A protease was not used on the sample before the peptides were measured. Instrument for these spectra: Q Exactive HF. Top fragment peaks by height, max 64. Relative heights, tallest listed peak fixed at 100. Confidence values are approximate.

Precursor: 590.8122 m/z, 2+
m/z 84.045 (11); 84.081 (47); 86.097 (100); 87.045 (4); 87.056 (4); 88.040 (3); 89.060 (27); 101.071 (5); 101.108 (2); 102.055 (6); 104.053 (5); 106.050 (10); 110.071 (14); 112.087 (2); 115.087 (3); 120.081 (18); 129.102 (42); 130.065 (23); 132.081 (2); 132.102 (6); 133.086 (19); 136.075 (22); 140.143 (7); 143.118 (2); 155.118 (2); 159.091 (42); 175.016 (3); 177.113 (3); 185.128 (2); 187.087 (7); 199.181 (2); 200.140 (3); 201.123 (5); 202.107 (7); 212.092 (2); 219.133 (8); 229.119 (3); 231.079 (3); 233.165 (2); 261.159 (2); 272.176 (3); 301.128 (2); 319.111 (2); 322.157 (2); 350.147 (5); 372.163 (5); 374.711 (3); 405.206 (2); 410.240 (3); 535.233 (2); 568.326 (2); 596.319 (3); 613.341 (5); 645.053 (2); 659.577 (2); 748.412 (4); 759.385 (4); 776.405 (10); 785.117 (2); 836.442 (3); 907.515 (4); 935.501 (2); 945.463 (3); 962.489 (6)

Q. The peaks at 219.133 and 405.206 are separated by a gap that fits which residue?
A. The residue mass of tryptophan (W) is 186.079, which matches the gap of 186.073.

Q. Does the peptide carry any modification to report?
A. Nope.

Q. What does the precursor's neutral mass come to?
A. First m/z − 1.00728, then × 2: 1179.610 Da.

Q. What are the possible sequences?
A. {"KLANWYWLS": "firm, 99%"}

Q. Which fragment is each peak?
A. 106.050 = y1, 219.133 = y2, 405.206 = y3, 613.341 = b5, 776.405 = b6, 962.489 = b7, 88.040 = y1-H2O, 201.123 = y2-H2O, 410.240 = b4-NH3, 596.319 = b5-NH3, 759.385 = b6-NH3, 945.463 = b7-NH3, 101.108 = a1, 748.412 = a6, 185.128 = int LA, 301.128 = int NW, 350.147 = int WY, 372.163 = int ANW, 84.081 = imm K-NH3, 86.097 = imm L/I, 87.056 = imm N, 136.075 = imm Y, 159.091 = imm W

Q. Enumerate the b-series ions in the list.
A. b5, b6 and b7.

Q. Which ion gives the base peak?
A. m/z 86.097: imm L/I, the immonium ion of leucine or isoleucine.